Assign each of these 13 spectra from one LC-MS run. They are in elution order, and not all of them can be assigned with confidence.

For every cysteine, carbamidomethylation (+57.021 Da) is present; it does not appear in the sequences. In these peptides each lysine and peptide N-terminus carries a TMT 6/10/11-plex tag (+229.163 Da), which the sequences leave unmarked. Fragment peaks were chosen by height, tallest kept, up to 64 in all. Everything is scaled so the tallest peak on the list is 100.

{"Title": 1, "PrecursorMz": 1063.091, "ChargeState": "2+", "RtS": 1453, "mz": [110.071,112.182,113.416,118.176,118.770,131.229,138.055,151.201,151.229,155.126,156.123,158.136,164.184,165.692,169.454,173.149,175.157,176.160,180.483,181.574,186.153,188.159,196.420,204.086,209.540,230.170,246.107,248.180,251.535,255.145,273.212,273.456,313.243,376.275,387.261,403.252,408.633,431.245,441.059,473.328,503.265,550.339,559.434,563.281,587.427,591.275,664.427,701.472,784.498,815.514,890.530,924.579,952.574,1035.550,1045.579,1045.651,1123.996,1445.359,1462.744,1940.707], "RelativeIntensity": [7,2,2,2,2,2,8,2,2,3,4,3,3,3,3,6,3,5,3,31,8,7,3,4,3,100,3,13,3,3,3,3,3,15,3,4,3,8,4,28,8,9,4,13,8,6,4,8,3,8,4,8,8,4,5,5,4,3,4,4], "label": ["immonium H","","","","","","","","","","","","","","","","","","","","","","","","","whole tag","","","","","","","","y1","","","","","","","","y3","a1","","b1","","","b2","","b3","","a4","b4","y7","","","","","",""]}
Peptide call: KNNHHEENISSK at M+1
Confidence in the match: firm
Alternatives: none close

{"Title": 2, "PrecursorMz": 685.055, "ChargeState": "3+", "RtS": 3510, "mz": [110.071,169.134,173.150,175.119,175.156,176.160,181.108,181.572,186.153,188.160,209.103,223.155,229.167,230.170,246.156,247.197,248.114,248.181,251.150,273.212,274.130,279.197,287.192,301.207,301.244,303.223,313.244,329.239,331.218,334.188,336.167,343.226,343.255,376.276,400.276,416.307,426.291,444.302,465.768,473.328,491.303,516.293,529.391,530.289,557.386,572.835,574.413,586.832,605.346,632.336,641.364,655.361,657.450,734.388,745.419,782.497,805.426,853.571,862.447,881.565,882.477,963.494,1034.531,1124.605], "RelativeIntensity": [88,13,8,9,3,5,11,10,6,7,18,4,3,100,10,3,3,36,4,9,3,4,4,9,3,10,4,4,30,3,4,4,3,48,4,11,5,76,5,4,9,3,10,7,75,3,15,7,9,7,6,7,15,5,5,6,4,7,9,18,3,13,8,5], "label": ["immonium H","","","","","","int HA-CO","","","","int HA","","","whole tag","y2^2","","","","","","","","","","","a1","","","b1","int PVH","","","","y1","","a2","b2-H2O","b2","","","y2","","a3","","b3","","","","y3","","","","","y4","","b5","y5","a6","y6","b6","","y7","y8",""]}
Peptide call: TLLQPVHATGAENDK at M+1
Confidence in the match: firm
Alternatives: none close

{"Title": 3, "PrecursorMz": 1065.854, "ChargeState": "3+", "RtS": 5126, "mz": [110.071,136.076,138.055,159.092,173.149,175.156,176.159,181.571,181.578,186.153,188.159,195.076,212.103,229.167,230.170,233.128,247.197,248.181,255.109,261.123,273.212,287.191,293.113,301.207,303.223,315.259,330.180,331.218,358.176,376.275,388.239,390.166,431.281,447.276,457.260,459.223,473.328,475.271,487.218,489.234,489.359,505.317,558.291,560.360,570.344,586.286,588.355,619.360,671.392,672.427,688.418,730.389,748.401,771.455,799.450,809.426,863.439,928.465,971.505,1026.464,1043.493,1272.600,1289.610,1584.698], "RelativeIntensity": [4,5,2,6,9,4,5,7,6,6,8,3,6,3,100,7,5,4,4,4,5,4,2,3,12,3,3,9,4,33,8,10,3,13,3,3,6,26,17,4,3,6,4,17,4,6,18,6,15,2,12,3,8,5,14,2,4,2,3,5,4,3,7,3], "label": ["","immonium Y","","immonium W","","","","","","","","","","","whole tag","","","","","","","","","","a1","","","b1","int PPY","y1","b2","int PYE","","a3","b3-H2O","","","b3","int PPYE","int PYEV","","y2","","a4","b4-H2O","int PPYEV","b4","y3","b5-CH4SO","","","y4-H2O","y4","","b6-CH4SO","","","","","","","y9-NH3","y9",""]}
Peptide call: TGSLM(+15.99)QPPYEVWRDPNNTDENEK at M+1
Confidence in the match: tentative
Alternatives: TGSLMQPPYEVW(+15.99)RDPNNTDENEK at M+1 (speculative)
Same sequence; the site is what is uncertain.

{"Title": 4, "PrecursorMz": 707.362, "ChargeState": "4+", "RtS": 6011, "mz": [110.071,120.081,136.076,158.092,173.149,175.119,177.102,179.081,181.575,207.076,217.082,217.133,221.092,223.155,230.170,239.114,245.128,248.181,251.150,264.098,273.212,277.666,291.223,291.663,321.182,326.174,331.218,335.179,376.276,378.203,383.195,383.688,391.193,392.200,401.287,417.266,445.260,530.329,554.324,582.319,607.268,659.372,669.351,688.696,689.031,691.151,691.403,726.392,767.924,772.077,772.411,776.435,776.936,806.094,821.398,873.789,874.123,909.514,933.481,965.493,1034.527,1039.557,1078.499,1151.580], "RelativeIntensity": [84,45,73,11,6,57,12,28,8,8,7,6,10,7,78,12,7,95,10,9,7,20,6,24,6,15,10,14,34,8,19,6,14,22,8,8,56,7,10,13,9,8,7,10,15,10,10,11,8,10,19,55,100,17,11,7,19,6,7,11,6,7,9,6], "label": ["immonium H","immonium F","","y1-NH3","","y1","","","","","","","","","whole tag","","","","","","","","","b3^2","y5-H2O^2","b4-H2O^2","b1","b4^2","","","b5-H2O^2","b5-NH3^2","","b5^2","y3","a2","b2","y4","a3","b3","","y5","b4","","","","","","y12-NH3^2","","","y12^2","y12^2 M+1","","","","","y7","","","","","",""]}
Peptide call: TNHSNIM(+15.99)DDPFIREHIEELLR at M+2
Confidence in the match: firm
Alternatives: none close

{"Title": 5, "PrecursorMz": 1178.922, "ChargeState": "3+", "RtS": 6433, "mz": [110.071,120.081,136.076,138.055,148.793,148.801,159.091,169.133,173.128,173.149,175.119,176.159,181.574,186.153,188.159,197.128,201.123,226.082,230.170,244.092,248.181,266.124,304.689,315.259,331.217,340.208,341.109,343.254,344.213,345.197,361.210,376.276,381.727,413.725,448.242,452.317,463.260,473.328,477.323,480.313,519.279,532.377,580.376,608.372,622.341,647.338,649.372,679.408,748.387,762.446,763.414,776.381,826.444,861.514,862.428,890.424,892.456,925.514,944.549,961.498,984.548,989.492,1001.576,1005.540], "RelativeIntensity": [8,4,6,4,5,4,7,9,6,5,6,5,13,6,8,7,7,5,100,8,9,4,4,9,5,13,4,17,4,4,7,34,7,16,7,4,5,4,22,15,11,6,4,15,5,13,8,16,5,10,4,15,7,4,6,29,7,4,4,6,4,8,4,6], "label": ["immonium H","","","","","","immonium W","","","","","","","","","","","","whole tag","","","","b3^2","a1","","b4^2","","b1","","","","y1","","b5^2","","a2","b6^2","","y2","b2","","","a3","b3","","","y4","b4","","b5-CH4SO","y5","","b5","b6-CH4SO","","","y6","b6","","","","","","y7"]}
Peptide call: IHQAM(+15.99)VTSLNEDNESVTVEWIENGDTK at M+1
Confidence in the match: good
Alternatives: none close

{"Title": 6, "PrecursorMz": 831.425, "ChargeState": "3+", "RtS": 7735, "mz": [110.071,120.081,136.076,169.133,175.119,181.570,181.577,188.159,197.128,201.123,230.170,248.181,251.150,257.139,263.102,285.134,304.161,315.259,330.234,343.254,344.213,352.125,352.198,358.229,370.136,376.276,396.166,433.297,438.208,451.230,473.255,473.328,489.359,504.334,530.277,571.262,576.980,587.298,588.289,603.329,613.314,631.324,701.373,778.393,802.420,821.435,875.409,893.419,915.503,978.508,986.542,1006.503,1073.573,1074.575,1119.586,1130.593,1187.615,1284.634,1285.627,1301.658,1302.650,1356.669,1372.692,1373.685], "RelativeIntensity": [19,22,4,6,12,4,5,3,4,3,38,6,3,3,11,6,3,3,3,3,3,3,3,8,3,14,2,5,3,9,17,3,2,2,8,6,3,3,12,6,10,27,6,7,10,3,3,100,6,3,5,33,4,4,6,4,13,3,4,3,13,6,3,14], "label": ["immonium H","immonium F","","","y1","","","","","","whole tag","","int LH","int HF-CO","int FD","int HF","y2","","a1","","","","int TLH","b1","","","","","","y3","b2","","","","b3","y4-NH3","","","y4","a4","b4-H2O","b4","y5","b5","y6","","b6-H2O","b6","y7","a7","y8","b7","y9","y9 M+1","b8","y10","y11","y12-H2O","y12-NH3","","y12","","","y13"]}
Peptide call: QDGTFDLIAN(+0.98)GGSALTLHFER
Confidence in the match: good
Alternatives: none close

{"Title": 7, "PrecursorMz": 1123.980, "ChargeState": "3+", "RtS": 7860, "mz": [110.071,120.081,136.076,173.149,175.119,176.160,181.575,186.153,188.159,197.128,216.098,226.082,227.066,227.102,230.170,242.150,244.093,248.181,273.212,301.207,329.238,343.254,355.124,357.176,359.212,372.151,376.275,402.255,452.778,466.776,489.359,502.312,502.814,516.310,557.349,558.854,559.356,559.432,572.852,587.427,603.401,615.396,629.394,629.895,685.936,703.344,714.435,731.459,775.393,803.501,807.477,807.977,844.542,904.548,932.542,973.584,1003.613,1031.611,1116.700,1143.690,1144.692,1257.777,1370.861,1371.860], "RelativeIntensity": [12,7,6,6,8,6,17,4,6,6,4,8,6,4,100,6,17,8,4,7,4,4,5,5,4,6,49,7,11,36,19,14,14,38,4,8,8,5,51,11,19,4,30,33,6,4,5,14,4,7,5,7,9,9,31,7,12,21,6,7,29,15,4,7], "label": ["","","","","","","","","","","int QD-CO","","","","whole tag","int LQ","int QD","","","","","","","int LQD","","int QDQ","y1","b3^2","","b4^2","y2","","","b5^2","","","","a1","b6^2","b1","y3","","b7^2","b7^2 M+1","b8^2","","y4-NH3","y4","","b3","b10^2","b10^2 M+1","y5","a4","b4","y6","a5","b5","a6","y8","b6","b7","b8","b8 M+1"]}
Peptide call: KSEEVLLLQDQINEQGLEIQNLK at M+1
Confidence in the match: firm
Alternatives: none close

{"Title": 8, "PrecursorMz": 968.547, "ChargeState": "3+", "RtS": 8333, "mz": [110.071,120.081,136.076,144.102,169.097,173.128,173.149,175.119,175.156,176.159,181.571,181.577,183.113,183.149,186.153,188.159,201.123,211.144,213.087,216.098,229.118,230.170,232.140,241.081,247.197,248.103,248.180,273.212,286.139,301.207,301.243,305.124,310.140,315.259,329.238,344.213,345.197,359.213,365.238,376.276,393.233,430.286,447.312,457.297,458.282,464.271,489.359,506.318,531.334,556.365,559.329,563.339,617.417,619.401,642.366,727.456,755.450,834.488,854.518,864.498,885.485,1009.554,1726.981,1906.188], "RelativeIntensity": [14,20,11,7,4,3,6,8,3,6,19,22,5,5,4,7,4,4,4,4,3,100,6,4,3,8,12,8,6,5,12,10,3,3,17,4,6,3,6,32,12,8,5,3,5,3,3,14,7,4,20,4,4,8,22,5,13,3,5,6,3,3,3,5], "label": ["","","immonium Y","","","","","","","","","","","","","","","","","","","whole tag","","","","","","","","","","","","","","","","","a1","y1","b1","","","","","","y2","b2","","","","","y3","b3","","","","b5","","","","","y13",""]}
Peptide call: YLLSQSSPAPLTAAEEELRQIK at M+1
Confidence in the match: good
Alternatives: none close

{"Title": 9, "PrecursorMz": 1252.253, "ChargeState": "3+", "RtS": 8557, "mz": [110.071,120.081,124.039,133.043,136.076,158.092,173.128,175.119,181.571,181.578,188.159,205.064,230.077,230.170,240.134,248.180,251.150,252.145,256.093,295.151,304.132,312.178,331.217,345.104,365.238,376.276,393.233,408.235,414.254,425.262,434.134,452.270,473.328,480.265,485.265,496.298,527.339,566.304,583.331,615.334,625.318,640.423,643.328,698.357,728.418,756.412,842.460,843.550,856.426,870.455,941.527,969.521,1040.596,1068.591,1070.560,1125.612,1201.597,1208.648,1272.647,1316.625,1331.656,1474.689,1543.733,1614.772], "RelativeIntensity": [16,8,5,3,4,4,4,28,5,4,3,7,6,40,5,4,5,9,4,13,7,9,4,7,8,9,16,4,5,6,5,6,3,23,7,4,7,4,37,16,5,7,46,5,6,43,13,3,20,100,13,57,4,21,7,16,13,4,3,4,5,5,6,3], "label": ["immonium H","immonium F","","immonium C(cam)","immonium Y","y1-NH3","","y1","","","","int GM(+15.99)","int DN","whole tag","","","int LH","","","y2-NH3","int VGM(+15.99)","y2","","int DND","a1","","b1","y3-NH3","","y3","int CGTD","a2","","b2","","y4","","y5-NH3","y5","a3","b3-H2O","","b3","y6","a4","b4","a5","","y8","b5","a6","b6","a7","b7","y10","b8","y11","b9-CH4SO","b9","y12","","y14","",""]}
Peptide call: YSYLNVVGM(+15.99)VGSIDNDFCGTDMTIGTDSALHR at M+1
Confidence in the match: good
Alternatives: YSYLNVVGM(+15.99)VGSIDNDFCGTDMITGTDSALHR at M+1 (speculative)
These differ by one swap of neighbours.

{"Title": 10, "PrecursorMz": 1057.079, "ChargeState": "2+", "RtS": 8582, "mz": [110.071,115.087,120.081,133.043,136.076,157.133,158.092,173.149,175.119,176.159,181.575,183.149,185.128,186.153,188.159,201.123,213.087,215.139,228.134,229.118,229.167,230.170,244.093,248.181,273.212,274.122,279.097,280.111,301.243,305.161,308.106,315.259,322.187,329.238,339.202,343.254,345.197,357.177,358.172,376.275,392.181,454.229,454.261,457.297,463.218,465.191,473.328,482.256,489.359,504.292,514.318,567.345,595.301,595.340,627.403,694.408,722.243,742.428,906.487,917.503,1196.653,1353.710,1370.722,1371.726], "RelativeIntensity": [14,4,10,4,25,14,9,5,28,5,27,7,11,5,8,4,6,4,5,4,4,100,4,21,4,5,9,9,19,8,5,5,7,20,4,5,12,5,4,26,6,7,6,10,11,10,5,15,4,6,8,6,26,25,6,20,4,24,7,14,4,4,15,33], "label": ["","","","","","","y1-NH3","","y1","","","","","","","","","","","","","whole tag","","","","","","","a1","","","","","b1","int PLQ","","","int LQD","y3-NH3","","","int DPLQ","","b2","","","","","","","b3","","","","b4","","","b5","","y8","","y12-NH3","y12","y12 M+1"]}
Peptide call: VQGLDPLQDLQSTLAER at M+1
Confidence in the match: good
Alternatives: none close

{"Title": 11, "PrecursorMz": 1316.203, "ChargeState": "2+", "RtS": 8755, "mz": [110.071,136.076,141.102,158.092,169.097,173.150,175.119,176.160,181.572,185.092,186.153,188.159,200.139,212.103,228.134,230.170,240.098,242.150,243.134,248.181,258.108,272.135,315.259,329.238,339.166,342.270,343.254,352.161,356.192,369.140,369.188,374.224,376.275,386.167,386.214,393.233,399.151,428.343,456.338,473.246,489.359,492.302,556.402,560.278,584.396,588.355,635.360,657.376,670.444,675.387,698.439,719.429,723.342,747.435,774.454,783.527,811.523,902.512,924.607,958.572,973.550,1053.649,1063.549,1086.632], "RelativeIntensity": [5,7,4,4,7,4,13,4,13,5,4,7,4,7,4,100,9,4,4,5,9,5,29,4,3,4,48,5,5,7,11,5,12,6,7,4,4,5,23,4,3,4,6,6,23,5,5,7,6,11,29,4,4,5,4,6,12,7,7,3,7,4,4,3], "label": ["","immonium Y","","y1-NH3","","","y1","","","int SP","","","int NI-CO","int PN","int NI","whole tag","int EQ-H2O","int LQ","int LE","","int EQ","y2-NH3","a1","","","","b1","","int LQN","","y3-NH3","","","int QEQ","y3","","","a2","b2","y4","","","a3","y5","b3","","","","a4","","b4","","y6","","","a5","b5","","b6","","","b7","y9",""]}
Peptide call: LLQNILEQEQEQVLYSSPNR at M+1
Confidence in the match: firm
Alternatives: none close

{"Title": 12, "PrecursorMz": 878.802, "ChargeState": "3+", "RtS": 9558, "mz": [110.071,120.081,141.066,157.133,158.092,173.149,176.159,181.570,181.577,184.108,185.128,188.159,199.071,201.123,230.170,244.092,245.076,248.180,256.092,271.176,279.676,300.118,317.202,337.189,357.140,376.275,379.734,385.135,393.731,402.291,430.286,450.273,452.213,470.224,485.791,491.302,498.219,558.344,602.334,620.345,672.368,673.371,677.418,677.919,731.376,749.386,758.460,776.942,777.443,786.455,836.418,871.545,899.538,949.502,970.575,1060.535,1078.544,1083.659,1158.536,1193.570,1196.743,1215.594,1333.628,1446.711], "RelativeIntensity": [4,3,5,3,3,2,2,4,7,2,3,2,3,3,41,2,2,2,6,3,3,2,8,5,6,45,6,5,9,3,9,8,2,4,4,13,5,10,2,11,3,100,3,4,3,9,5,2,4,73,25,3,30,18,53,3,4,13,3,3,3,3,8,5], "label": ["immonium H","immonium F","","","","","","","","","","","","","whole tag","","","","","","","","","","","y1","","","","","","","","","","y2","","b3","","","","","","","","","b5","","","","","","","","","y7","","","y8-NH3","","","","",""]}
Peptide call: LTNVTFPTGVVTN(+0.98)LHGDM(+15.99)DK
Confidence in the match: speculative
Alternatives: LTNVTFPTGVVTNLHGDM(+15.99)DK at M+1 (speculative)
The 1 Da shift has two readings: isotope or deamidation.

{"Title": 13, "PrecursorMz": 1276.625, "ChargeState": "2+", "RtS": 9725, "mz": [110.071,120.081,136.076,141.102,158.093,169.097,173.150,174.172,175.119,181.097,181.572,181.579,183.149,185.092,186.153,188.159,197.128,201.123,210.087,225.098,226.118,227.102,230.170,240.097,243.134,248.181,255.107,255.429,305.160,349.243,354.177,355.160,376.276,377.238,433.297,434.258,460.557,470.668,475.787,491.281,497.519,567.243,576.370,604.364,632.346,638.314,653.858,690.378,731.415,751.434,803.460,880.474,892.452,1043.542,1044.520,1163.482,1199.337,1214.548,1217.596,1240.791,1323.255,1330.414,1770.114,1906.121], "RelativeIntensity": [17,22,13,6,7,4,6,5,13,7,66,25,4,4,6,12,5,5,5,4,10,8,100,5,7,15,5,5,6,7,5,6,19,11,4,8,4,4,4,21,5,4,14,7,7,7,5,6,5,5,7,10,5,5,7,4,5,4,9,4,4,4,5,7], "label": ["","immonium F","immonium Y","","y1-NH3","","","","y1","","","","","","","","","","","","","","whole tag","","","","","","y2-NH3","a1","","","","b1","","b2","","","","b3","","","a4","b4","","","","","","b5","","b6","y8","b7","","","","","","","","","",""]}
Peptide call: FGGIFEYVESGPM(+15.99)GAEELAFR at M+1
Confidence in the match: good
Alternatives: none close

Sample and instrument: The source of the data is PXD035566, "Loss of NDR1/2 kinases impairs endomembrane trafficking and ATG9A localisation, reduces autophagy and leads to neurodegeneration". Sample: Mus musculus. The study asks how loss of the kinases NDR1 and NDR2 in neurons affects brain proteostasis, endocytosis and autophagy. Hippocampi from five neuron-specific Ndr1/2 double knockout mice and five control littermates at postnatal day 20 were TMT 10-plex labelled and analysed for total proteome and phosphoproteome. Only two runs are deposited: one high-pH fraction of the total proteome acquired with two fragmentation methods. Recorded for this sample: strain: C57BL/6J background; material: hippocampus; time: postnatal day 20; extract: total proteome (phospho-enrichment flow-through), high-pH reversed-phase fraction; tmt mix: 5 control and 5 Ndr1/2 double knockout hippocampi; fraction: high-pH fraction 4. The proteins underwent trypsin digestion. Fragmentation by HCD; spectra measured on Orbitrap Eclipse.